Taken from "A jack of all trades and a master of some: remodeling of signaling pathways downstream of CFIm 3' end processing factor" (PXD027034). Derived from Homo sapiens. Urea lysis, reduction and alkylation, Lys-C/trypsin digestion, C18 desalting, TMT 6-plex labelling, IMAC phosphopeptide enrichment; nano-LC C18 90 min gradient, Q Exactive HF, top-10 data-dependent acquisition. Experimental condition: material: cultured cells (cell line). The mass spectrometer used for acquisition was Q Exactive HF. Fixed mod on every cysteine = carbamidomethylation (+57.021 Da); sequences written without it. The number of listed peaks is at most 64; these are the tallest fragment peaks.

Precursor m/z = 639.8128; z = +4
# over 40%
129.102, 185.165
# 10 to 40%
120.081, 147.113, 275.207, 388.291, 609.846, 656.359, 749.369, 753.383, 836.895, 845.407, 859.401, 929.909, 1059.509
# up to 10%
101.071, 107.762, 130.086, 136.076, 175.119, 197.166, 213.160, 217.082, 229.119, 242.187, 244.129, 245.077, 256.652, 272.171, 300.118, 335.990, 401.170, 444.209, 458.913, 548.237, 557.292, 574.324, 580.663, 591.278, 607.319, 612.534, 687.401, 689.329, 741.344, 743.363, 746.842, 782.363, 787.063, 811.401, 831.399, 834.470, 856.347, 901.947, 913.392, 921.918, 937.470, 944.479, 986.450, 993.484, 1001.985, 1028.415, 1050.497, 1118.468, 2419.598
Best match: VIKDEALS(ph)DGDDLRDFPSDLKK
Confidence: firm
Close rivals: none found
Mods: phosphorylation on S8
Elemental formula: C107H175N28O42P
Cleavages seen: 10 of 21
Source protein: DNA repair protein complementing XP-C cells (XPC, Q01831)
Residues: 87-108
Fragment assignments:
ion	m/z
imm F	120.081
y1-H2O	129.102
y1-NH3	130.086
y1	147.113
a2	185.165
b2	213.160
internal DE-CO	217.082
internal DL	229.119
internal IK	242.187
internal KD	244.129
internal DE	245.077
y2	275.207
internal PSD	300.118
y3	388.291
internal GDDL	401.170
internal KDEA	444.209
y10(2+)	609.846
b6	656.359
y6	687.401
y13(2+)	753.383
y7	834.470
y15-H3PO4(2+)	845.407
y16-H3PO4(2+)	901.947
y17-H3PO4(2+)	937.470
y17(2+)	986.450
y18-H3PO4(2+)	1001.985
y19-H3PO4(2+)	1059.509